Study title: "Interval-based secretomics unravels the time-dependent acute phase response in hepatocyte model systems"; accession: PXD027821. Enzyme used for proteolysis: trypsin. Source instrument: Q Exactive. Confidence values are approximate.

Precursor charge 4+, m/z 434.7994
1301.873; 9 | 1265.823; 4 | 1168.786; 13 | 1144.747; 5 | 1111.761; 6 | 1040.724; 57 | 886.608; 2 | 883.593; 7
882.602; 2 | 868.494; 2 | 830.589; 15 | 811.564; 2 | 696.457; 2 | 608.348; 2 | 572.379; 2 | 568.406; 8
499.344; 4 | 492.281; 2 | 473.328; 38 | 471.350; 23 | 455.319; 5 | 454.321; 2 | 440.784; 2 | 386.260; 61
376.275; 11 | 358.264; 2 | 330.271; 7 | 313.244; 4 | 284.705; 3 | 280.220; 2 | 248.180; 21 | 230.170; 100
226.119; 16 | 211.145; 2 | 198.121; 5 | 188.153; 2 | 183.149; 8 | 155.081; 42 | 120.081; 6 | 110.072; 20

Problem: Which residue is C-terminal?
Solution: K, that is, lysine.

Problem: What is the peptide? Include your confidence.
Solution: LK[TMT6plex]PGAPLK[TMT6plex]PK[TMT6plex] (0.99)

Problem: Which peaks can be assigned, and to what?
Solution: {"376.275": "y1", "473.328": "y2", "830.589": "y3", "1040.724": "y5", "1111.761": "y6", "1168.786": "y7", "1265.823": "y8", "471.350": "b2", "568.406": "b3", "284.705": "b3++", "696.457": "b5", "358.264": "y1-H2O", "455.319": "y2-H2O", "454.321": "b2-NH3", "226.119": "int(PGA)", "230.170": "intact tag"}

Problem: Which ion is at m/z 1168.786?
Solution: The signal at m/z 1168.786 corresponds to y7, namely the last 7 residues (GAPLKPK), charge 1+.

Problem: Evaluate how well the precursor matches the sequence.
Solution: m/z (calc) = 434.7996; error = -0.4 ppm.

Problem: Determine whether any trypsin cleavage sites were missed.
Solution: It has none.